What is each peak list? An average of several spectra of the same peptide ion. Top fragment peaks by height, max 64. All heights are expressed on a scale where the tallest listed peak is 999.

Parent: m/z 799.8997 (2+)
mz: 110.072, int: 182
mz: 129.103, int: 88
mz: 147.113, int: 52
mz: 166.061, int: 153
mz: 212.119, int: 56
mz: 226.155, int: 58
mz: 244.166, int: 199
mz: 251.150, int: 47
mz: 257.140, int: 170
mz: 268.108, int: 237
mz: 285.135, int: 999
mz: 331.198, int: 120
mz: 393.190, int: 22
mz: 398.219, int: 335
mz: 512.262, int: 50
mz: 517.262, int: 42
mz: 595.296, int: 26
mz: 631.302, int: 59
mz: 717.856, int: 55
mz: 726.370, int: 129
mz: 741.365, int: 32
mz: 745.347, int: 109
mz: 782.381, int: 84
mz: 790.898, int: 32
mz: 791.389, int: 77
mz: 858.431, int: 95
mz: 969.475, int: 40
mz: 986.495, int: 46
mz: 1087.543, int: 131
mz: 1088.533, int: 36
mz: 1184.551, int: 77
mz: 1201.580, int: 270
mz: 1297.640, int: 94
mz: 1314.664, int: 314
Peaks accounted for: 285.135 (b2), 398.219 (b3), 1314.664 (y12), 1201.580 (y11), 244.166 (y2), 110.072 (immonium H), 257.140 (a2), 1087.543 (y10), 726.370 (y13++), 331.198 (y3), 745.347 (y7), 858.431 (y8), 1297.640 (y12-NH3), 129.103 (y1-H2O), 791.389 (parent-NH3++), 1184.551 (y11-NH3), 631.302 (y6), 226.155 (y2-H2O), 147.113 (y1), 512.262 (b4), 251.150 (internal HL), 986.495 (y9), 517.262 (y5), 969.475 (y9-NH3), 1088.533 (y10 iso1), 790.898 (parent-H2O++), 741.365 (b6), 595.296 (b5-H2O)
Peptide call: FHLNTQLNNGESPK - 99%
Modified residues: none; Calculated monoisotopic mass: 1597.7849 Da; Source protein: ADP-L-glycero-D-manno-heptose-6-epimerase (hldD, P67910); Residues: 186-199

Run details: The sample originates from Escherichia coli. Which fragmentation method? HCD.